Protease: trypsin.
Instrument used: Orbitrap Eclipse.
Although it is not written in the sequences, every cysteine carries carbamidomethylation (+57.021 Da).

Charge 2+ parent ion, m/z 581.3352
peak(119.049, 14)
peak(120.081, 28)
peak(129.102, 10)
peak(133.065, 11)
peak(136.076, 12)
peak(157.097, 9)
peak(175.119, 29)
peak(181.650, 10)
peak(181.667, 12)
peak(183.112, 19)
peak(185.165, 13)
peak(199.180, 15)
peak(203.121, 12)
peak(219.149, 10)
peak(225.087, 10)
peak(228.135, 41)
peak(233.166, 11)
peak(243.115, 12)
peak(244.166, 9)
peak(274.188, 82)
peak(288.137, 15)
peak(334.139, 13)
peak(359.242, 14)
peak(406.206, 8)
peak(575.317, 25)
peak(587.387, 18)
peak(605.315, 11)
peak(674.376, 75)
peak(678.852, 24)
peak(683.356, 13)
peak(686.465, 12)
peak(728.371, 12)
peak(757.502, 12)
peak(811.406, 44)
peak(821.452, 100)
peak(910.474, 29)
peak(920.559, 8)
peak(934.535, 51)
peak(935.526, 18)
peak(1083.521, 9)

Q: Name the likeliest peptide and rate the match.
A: GAVLFVTDLAR
Posterior probability: 99%

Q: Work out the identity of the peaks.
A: 120.081 is imm(F); 175.119 is y1; 228.135 is b3; 359.242 is y3; 575.317 is y5; 674.376 is y6; 821.452 is y7; 934.535 is y8

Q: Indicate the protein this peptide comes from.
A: Hypoxanthine-guanine phosphoribosyltransferase (hpt, P9WHQ9), residues 67 to 77.

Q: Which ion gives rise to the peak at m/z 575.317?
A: The ion observed at m/z 575.317 is y5. It represents the last 5 residues (TDLAR), charge 1+.